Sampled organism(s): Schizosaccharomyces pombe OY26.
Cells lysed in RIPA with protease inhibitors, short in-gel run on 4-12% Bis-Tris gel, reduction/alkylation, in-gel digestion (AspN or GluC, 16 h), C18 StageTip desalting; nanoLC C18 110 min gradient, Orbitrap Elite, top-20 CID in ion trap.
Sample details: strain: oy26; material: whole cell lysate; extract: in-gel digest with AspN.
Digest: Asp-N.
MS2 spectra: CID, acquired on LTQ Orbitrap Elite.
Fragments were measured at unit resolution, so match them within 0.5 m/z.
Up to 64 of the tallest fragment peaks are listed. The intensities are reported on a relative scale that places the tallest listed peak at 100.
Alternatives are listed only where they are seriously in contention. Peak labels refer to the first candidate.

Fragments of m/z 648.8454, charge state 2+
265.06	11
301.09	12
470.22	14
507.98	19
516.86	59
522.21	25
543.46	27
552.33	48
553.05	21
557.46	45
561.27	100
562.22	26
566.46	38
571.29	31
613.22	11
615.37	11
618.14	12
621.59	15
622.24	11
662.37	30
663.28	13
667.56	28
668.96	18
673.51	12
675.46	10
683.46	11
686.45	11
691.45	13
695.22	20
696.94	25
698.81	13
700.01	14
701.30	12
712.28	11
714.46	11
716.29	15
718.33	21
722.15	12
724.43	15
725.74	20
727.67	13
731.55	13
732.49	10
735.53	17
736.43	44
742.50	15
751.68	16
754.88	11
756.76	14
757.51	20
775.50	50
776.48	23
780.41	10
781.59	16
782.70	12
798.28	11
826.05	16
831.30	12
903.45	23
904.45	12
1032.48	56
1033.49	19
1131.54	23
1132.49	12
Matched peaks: 265.06 (y2+ +VF) | 522.21 (y4+ +QE) | 736.43 (y6+ +TL) | 301.09 (b3+ +DGK) | 561.27 (b5+ +FL) | 662.37 (b6+ +T) | 775.50 (b7+ +L) | 903.45 (b8+ +Q) | 1032.48 (b9+ +E) | 516.86 (b9++) | 1131.54 (b10+ +V) | 566.46 (b10++) | 718.33 (y6-H2O+) | 562.22 (b5+ isotope) | 663.28 (b6+ isotope) | 776.48 (b7+ isotope) | 904.45 (b8+ isotope) | 1033.49 (b9+ isotope) | 1132.49 (b10+ isotope)
Proposed peptides:
1) DGKFLTLQEVF [very high]
Calculated mass: 1295.6762 Da
Matched intensity: 45%
Bond coverage: 7 of 10
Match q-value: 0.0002
Taxon: Schizosaccharomyces pombe
Precursor neutral mass: 1295.676 Da